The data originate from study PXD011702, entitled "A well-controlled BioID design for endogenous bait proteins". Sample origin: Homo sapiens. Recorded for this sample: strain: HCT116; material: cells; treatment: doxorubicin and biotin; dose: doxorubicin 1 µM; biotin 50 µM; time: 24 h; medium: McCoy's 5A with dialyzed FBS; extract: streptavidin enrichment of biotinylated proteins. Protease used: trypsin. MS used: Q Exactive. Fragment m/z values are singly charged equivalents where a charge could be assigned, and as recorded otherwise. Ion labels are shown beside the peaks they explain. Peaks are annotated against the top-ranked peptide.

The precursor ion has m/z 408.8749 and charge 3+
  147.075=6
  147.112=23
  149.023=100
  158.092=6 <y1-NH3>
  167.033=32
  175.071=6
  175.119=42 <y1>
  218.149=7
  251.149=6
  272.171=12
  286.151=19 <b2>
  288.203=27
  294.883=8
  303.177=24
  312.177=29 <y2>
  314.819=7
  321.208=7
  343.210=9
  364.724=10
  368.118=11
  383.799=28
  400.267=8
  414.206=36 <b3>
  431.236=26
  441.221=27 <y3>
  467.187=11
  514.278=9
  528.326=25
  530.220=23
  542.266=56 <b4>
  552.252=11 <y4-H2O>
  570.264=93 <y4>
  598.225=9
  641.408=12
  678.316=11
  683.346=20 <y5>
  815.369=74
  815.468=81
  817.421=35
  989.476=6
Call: REQQIEEHR (high, 99%)
Molecular formula: C49H81N19O18
Monoisotopic mass: 1223.6007 Da
Precursor mass error: +1.8 ppm
Matched intensity: 34%
Organism: Homo sapiens
Measured neutral mass: 1223.603 Da
Stretches of unproven order: R1-E2